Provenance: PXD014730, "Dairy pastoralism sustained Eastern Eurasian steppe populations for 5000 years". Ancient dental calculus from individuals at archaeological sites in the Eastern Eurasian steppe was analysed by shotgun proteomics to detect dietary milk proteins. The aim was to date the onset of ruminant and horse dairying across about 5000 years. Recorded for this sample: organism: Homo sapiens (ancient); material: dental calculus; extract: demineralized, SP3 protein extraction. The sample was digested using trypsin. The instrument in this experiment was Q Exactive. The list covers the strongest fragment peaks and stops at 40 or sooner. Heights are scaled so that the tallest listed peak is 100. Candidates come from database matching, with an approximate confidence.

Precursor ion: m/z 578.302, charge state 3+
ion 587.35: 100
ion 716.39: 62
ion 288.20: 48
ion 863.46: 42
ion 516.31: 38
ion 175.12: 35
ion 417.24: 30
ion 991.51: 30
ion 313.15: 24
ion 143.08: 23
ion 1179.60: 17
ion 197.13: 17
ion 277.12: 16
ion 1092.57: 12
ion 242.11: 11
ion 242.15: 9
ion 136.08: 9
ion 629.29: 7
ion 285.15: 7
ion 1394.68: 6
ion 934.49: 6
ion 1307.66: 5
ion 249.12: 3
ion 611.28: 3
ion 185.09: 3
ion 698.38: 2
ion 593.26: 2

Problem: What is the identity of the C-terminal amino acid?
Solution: The residue is arginine (R).

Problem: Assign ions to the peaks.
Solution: 175.12 y1+ +R, 288.20 y2+ +L, 417.24 y3+ +E, 516.31 y4+ +V, 587.35 y5+ +A, 716.39 y6+ +E, 863.46 y7+ +F, 934.49 y8+ +A, 991.51 y9+ +G, 1092.57 y10+ +T, 1179.60 y11+ +S, 1307.66 y13+ +GA, 1394.68 y14+ +S, 143.08 b2+ +AA, 242.15 b3+ +V, 698.38 y6-H2O+, 185.09 int PS, 197.13 int VP, 242.11 int PSG, 249.12 int FE-CO, 277.12 int FE, 313.15 int PSGA

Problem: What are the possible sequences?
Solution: AAVPSGASTGAFEAVELR (99%)

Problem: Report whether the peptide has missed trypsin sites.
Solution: Missed sites: 0.

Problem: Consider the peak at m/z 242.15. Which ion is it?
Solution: m/z 242.15 represents b3+, namely the first 3 residues (AAV), charge 1+.

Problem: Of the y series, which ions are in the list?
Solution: y1, y2, y3, y4, y5, y6, y7, y8, y9, y10, y11, y13 and y14.